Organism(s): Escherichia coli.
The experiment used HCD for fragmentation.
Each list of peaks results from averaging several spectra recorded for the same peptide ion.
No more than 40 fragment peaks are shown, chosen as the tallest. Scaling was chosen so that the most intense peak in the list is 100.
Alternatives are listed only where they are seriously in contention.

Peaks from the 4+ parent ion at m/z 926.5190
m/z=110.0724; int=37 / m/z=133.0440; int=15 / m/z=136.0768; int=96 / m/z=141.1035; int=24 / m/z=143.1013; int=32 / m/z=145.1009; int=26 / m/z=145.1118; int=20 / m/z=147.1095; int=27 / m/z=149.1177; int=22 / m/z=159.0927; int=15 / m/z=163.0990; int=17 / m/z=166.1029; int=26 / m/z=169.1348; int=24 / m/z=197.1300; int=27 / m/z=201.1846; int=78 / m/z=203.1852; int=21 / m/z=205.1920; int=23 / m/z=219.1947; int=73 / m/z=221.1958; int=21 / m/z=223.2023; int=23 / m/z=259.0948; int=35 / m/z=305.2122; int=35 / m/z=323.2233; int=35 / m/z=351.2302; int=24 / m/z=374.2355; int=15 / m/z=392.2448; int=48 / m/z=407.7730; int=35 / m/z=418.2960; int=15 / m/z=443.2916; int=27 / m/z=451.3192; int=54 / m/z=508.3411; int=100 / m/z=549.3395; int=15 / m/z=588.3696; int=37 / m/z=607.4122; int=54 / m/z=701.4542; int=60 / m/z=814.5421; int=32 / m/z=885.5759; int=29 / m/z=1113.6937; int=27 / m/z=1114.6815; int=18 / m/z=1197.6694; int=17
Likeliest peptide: (+304.21)-SPVLLALDYNPTGDK(+304.21)EAPVYAC(+57.02)LVGK(+304.21)
How sure: 90%
Modifications: an iTRAQ 8-plex tag on the N-terminus, an iTRAQ 8-plex tag on K15, carbamidomethylation on C22 and an iTRAQ 8-plex tag on K26
Chemical formula: C147[13C]21H272N39[15N]3O48S
Bonds covered: 9 of 25
Protein match: Peptidase B (pepB, P37095)
Position in protein: 170-195
Taxon: Escherichia coli
Interpreted peaks:
- 133.0440: immonium C(cam)
- 136.0768: immonium Y
- 305.2122: cleaved tag
- 392.2448: b1
- 451.3192: y1
- 508.3411: y2
- 588.3696: b3
- 607.4122: y3
- 701.4542: b4
- 814.5421: b5
- 885.5759: b6
- 1113.6937: b8
- 1114.6815: b8 13C